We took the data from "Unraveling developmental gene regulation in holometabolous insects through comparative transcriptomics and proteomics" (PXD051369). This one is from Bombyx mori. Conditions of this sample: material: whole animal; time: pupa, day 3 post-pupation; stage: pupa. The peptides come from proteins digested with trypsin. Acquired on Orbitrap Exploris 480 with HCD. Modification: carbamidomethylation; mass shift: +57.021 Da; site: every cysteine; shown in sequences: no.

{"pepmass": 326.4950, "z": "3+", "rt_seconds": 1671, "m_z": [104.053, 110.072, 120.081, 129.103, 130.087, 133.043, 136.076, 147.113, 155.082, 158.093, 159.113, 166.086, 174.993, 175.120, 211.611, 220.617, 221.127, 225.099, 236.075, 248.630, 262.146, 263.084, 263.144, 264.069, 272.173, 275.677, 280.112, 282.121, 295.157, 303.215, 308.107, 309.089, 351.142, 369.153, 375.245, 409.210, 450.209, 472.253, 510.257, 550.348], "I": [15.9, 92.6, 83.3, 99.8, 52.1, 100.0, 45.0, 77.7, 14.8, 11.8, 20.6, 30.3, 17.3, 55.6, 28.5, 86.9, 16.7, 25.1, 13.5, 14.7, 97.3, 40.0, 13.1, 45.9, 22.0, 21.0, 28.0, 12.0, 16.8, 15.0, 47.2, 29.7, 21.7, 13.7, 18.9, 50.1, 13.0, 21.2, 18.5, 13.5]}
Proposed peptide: GSHSVTFDK (firm, 99%)
PTMs: none; Share of listed intensity explained: 37%; Backbone bonds with an ion: 5 of 8; From protein: Probable glutamine--tRNA ligase (A0A8R2R210); Organism: Bombyx mori; Order not shown by the fragments: G1-H3, F7-D8
Peak assignments: 147.11 is y1, 409.21 is y3, 510.26 is y4, 282.12 is b3, 369.15 is b4, 129.10 is y1-H2O, 130.09 is y1-NH3, 351.14 is b4-H2O, 450.21 is b5-H2O, 110.07 is Imm-H, 120.08 is Imm-F